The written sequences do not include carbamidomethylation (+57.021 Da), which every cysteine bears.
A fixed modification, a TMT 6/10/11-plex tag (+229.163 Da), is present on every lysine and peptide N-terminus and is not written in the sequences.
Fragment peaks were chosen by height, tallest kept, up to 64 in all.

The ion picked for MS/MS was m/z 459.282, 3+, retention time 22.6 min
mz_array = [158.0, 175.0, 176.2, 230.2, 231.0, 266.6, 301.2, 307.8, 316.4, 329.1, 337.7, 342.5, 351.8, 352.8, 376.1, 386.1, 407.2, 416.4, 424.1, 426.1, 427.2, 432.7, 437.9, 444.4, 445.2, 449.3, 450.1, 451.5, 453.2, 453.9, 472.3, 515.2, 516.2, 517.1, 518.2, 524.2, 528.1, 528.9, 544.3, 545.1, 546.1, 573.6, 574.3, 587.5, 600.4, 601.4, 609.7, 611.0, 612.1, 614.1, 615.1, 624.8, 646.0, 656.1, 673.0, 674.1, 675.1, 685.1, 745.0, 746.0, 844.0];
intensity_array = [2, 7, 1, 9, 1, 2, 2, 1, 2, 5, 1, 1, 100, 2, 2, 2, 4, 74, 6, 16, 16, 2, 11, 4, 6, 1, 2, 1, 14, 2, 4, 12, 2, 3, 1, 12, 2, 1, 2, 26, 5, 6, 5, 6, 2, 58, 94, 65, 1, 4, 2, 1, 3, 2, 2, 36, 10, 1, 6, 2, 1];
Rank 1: VSEEAVKR (firm)
Elemental formula: C54[13C]8H108N14[15N]2O18
Backbone bonds with an ion: 4 of 7
Protein: Protein phosphatase 1B (Ppm1b, P36993)
Taxon: Mus musculus
Order taken from the database: S2-E3, A5-K7
Peak labels: 175.0 [y1], 329.1 [b1], 351.8 [y4^2+], 407.2 [y5-H2O^2+], 416.4 [y5^2+], 453.2 [prec-H2O^3+], 515.2 [y2-NH3 or y7-H2O^2+], 517.1 [a3], 524.2 [y7^2+], 545.1 [b3], 546.1 [b3 isotope], 601.4 [b7^2+], 674.1 [b4], 675.1 [b4 isotope]

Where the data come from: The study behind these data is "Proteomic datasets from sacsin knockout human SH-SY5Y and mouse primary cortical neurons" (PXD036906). Organism: Mus musculus. Enzymatic digestion was performed using trypsin. The method of fragmentation was CID. Fragment m/z values are accurate only to about 0.5.